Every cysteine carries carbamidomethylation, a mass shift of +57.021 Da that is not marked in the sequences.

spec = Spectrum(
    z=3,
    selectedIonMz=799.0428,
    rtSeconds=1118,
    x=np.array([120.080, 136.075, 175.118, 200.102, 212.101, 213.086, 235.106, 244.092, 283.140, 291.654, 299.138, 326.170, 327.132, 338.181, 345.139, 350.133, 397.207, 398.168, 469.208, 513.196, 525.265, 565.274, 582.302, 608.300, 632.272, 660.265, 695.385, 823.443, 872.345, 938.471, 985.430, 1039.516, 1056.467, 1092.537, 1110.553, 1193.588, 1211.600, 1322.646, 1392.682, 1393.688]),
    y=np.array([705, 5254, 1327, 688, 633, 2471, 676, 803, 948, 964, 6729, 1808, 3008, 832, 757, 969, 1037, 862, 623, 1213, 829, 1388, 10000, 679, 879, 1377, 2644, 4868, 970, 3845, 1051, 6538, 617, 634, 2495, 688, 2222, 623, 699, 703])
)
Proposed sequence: YYADFPDIAQTATN[+0.9840]QIPFYR (confidence 98%)
PTMs: deamidation on N14
Formula: C112H155N25O34
Mass error: -4.3 ppm
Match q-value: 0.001
Measured neutral mass: 2394.107 Da
Order not shown by the fragments: P6-D7, P17-F18
Interpreted peaks: Imm-F (120.080), Imm-Y (136.075), y1 (175.118), int. AQ (200.102), int. PD (213.086), int. YA (235.106), int. N[+0.9840]Q (244.092), y4-NH3²⁺ (283.140), y4²⁺ (291.654), a2 (299.138), int. PDI (326.170), b2 (327.132), y2 (338.181), int. TN[+0.9840]Q (345.139), int. YAD (350.133), int. PDIA (397.207), b3 (398.168), b4 (513.196), int. PDIAQ (525.265), y4-NH3 (565.274), y4 (582.302), a5 (632.272), b5 (660.265), y5 (695.385), y6 (823.443), b7 (872.345), y7 (938.471), b8 (985.430), y8 (1039.516), b9 (1056.467), y9-H2O (1092.537), y9 (1110.553), y10-H2O (1193.588), y10 (1211.600), y12-H2O (1392.682), y12-H2O+i (1393.688)

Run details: The sample was sourced from Methanococcus maripaludis. Strep-tagged bait proteins purified on Strep-Tactin resin; bait-containing fractions combined and processed (some as gel bands); LC-MS/MS on Orbitrap Fusion Lumos. Conditions of this sample: material: Strep-Tactin affinity-purified protein complexes. Cleaved with trypsin. The data come from Orbitrap Fusion Lumos.